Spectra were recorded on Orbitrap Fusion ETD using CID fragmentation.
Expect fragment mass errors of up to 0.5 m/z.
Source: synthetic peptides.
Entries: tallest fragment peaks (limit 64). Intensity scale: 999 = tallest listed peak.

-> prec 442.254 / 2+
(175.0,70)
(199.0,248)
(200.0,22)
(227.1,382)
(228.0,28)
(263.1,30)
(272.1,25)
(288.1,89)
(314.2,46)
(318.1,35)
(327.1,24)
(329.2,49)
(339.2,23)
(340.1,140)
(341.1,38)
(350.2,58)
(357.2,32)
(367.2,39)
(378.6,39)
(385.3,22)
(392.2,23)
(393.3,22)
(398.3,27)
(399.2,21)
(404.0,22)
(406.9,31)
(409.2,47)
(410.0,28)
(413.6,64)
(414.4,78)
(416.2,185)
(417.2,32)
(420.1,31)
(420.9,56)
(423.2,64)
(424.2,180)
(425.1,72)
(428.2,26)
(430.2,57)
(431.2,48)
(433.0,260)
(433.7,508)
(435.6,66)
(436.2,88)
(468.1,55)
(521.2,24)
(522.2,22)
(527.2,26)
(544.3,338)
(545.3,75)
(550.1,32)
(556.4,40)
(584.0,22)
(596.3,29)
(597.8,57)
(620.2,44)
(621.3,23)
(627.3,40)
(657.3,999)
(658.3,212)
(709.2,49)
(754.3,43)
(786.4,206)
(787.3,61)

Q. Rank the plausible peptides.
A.
1. PELQQLR (almost certain)

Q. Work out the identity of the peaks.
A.
175.0 → y1+
288.1 → y2+
416.2 → y3+
544.3 → y4+
657.3 → y5+
786.4 → y6+
227.1 → b2+
340.1 → b3+
468.1 → b4+
596.3 → b5+
709.2 → b6+
527.2 → y4-NH3+
199.0 → a2+
433.0 → p-H2O++
417.2 → y3+ isotope
545.3 → y4+ isotope
658.3 → y5+ isotope
787.3 → y6+ isotope

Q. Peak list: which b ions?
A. b2, b3, b4, b5 and b6.